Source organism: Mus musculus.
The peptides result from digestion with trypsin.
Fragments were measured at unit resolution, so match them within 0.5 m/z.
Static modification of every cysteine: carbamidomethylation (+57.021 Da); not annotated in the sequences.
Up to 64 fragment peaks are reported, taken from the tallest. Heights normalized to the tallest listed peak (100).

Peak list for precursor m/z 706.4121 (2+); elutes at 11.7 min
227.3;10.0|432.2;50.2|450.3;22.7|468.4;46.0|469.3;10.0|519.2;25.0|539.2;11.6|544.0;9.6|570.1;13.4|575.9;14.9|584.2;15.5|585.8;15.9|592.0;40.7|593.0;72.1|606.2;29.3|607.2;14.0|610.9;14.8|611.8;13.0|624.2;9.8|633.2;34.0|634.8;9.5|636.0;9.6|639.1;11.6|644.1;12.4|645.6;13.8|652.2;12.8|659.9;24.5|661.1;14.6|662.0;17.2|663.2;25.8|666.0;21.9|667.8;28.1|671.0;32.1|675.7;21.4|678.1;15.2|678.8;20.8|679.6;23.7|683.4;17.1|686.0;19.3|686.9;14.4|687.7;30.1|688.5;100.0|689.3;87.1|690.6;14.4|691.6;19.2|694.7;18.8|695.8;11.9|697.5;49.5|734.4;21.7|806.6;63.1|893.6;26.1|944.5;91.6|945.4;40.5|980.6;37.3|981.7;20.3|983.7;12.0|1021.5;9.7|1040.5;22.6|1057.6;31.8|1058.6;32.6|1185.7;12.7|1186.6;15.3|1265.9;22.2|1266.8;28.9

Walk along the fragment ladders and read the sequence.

Precursor record: m/z 706.4121 | charge 2+ | neutral mass 1410.810 Da.

y ions, from the C-terminus, starting at water plus a proton (19.018):
y(n) 432.2: +413.2 = residues not identified by this step
y(n) 519.2: +87.0 = S
y(n) 606.2: +87.0 = S
y(n) 734.4: +128.2 = K/Q
y(n) 944.5: +210.1 = tentatively L/I + P, order unknown
y(n) 1057.6: +113.1 = L/I
y(n) 1185.7: +128.1 = K/Q
Last y ion to whole peptide (MH+): 226.1 = tentatively E + P, or L/I + L/I, order unknown

From the N-terminus, the b series, with one proton (1.007) as its origin:
b2 227.3: +226.3 = tentatively E + P, or L/I + L/I, order unknown
b4 468.4: +241.1 = tentatively K/Q + L/I, order unknown
b(n) 806.6: +338.2 = residues not identified by this step
b(n) 893.6: +87.0 = S
b(n) 980.6: +87.0 = S
b(n) 1265.9: +285.3 = tentatively E + R, or V + W, order unknown
What is left from the last b ion to MH+ less water: 127.9 = K/Q

Putting the steps together: <gap 226.3>(K/Q)L<gap 210.1>(K/Q)SS<gap 285.3>(K/Q). This is not a full sequence. L = Leu or Ile.

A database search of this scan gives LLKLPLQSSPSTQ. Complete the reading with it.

The gap of 226.3 is LL, calculated 226.168.
The gap of 210.1 is PL, calculated 210.137.
The gap of 285.3 is PST, calculated 285.132.
Whole peptide: calculated 1410.808 Da, measured 1410.810.

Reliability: high
Fragment matches: y9 = 944.5, b7 = 806.6, y4 = 432.2, prec-H2O^2 = 697.5, b4 = 468.4, y9 M+1 = 945.4, b9 = 980.6, y10 = 1057.6, y6 = 606.2, b8 = 893.6, y5 = 519.2, b4-H2O = 450.3, y10-NH3 = 1040.5, b12 = 1265.9, y7 = 734.4, b9 M+1 = 981.7, y6 M+1 = 607.2, y11 = 1185.7, b2 = 227.3, b4 M+1 = 469.3